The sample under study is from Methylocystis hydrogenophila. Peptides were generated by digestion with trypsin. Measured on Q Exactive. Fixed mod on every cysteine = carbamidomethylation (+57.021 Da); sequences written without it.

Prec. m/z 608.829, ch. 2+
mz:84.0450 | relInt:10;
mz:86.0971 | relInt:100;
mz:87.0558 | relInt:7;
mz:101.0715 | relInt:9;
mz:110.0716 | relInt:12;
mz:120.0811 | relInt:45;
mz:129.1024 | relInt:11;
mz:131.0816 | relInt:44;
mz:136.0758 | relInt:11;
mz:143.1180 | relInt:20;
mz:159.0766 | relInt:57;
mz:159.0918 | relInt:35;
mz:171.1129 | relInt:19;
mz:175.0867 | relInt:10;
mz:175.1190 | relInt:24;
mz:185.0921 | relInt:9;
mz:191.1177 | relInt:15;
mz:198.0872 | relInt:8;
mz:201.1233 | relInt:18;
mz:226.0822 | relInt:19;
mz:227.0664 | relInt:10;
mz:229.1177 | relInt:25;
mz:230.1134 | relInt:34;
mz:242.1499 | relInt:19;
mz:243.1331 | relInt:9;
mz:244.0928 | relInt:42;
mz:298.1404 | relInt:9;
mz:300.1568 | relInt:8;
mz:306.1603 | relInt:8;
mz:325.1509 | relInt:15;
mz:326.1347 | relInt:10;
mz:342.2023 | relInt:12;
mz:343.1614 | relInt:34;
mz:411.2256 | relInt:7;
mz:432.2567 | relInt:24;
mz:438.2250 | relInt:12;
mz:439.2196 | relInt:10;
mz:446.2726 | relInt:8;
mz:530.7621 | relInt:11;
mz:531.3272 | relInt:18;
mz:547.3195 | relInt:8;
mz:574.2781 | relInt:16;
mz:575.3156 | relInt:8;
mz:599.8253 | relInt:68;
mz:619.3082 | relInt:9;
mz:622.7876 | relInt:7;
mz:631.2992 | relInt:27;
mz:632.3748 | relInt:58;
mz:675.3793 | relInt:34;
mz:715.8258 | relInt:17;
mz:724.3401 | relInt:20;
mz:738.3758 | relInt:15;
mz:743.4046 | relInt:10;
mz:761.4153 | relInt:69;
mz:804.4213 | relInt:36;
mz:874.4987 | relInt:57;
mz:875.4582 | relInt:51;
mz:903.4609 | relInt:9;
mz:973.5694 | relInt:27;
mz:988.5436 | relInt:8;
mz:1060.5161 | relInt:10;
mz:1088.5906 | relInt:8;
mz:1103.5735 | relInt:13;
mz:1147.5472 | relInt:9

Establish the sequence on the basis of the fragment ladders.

The 2+ precursor ion, m/z 608.829, has neutral mass 1215.643 Da.

Starting from water plus a proton (19.018), the y series reads from the C-terminus:
y1 175.1190: +156.1012 = R
y ion 432.2567: +257.1377 = a gap that may be E + K, or R + T (this step gives no order)
y ion 531.3272: +99.0705 = V
y ion 632.3748: +101.0476 = T
y ion 761.4153: +129.0405 = E
y ion 874.4987: +113.0834 = L/I
y ion 973.5694: +99.0707 = V
y ion 1088.5906: +115.0212 = D
Last y ion to whole peptide (MH+): 128.06 = Q

b ladder from the N-terminus, baseline proton = 1.007:
b2 244.0928: +243.0855 = a gap that may be D + Q, or E + N, or G + W (this step gives no order)
b3 343.1614: +99.0686 = V

Sequence with mass gaps: QDVLETV(257.1377 Da)R. Read L as L or I.

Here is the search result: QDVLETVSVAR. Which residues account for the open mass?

SVA accounts for the 257.1377 gap (calc. 257.138).
Calculated mass 1215.646 Da; observed 1215.643 Da.

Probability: 0.99
Fragment assignments: 86.0971 -> imm L/I; 761.4153 -> y7; 599.8253 -> prec-H2O 2+; 632.3748 -> y6; 874.4987 -> y8; 244.0928 -> b2; 343.1614 -> b3; 973.5694 -> y9; 432.2567 -> y4; 175.1190 -> y1; 143.1180 -> VA-CO internal; 226.0822 -> b2-H2O; 171.1129 -> VA internal; 201.1233 -> TV internal; 531.3272 -> y5; 325.1509 -> b3-H2O; 342.2023 -> VLE internal; 326.1347 -> b3-NH3; 227.0664 -> b2-NH3; 84.0450 -> imm E-H2O; 439.2196 -> b4-NH3; 743.4046 -> y7-H2O; 101.0715 -> a1; 243.1331 -> LE internal; 1088.5906 -> y10